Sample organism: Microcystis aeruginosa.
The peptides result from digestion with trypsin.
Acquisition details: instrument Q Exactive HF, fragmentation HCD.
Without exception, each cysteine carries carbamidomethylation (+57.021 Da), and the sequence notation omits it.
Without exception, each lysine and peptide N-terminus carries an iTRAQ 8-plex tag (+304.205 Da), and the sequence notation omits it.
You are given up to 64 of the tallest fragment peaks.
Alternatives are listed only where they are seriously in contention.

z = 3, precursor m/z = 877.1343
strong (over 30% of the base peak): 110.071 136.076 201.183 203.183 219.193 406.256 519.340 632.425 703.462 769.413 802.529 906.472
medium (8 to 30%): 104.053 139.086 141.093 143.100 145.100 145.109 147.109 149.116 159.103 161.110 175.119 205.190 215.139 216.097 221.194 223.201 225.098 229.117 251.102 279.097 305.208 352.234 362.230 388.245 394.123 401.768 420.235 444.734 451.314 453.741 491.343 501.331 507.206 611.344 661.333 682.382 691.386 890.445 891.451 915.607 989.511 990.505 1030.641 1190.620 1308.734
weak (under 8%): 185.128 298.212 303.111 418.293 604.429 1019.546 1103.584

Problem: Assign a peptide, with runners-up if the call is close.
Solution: TLIAVIDYDMGNLHSACK
Estimated confidence: 0.99

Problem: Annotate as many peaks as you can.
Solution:
y1	451.314
y2	611.344
y3	682.382
y4	769.413
y5	906.472
y5^2	453.741
y6	1019.546
y8	1190.620
y9^2	661.333
b1	406.256
b2	519.340
b3	632.425
b4	703.462
b5	802.529
b6	915.607
b7	1030.641
b9	1308.734
y5-H2O^2	444.734
b2-H2O	501.331
a2	491.343
a3	604.429
int IA	185.128
int HS	225.098
int ID	229.117
int DY-CO	251.102
int DY	279.097
int LIA	298.212
int MGN	303.111
int DYD	394.123
int IDYD	507.206
immonium M	104.053
immonium H	110.071
immonium Y	136.076
whole tag	305.208

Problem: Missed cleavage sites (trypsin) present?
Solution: The peptide contains none.

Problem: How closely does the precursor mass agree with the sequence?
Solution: Referenced to the computed m/z of 877.1361, the error is -2.1 ppm.

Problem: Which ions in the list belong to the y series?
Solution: y1, y2, y3, y4, y5, y6, y8 and y9.